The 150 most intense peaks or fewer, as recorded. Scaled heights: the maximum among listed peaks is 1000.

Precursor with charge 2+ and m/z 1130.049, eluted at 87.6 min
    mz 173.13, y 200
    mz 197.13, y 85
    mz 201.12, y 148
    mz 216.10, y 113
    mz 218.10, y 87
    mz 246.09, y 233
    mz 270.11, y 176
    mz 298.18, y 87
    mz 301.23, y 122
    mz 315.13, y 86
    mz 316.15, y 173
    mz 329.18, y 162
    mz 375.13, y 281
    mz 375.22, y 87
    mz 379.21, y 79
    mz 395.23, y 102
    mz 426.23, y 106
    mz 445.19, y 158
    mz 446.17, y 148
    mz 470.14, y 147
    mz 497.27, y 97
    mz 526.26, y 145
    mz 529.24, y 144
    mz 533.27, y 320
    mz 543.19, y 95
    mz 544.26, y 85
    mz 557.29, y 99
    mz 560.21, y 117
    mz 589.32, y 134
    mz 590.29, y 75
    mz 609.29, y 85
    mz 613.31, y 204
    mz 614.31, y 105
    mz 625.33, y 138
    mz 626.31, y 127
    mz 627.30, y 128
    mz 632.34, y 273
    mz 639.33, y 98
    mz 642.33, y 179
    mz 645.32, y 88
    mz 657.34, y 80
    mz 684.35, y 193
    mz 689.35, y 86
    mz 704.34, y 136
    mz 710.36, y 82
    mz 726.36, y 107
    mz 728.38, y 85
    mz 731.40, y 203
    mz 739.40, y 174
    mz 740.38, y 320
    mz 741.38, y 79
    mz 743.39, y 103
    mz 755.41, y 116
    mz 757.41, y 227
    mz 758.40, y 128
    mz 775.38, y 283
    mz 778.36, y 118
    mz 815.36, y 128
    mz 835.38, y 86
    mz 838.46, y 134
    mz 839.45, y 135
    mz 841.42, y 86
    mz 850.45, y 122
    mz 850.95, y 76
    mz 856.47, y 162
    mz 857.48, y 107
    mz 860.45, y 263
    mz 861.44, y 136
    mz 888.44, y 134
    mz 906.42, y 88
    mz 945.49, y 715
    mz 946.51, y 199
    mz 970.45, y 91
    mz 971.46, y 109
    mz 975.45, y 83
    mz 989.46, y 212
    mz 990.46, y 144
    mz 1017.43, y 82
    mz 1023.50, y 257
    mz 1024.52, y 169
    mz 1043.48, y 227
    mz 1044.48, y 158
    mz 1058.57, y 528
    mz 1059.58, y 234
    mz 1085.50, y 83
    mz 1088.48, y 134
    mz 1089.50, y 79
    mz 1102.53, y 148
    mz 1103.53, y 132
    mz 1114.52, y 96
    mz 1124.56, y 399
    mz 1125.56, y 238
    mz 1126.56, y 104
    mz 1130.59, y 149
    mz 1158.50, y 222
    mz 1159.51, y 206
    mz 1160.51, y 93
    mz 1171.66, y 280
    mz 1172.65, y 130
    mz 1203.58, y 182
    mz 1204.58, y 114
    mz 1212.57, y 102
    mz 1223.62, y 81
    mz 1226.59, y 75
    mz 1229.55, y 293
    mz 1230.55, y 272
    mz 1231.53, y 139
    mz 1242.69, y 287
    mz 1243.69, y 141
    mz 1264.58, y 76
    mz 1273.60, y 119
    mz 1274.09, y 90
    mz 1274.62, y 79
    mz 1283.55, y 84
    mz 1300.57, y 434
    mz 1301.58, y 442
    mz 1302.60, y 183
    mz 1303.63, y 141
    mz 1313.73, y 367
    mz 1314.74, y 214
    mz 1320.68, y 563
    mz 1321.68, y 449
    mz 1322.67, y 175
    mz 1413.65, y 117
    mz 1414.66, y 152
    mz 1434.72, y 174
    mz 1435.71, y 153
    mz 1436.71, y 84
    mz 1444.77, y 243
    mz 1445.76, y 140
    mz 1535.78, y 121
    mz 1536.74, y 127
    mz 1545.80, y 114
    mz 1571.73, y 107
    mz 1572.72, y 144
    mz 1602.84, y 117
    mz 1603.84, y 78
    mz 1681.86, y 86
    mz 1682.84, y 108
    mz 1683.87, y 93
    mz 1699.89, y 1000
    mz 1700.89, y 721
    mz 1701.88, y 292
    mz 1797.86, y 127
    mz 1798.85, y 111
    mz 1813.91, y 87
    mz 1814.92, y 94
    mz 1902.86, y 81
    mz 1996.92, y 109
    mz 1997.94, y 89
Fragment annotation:
y3 +VEK	375.22
y5 +DV	589.32
y6 +D	704.34
y7 +A	775.38
y9 +GL	945.49
y10 +I	1058.57
y11 +I	1171.66
y12 +A	1242.69
y13 +A	1313.73
y14 +M	1444.77
y15 +T	1545.80
y16 +G	1602.84
y17 +P	1699.89
y17^2+	850.45
y18 +N	1813.91
b2 +AC[Propionamide]	246.09
b3 +E	375.13
b4 +A	446.17
b5 +N	560.21
y17-18	1681.86
y17-17	1682.84
b5-17	543.19
a2	218.10
int. EAN	315.13
int. PGTMAA	529.24
y17^2+ iso1	850.95
y10 iso1	1059.58
y12 iso1	1243.69
y13 iso1	1314.74
y14 iso1	1445.76
y16 iso1	1603.84
y17 iso1	1700.89
y18 iso1	1814.92
Putative peptide: AC[Propionamide]EANPGTMAAIIGLADDVVEK
ID confidence: likely, 75%

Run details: Material from Segatella baroniae B14 was analysed. Experimental condition: strain: B14; material: cells; medium: M2-B. The sample was digested using trypsin. The spectra come from Q Exactive HF, and fragmentation was by HCD.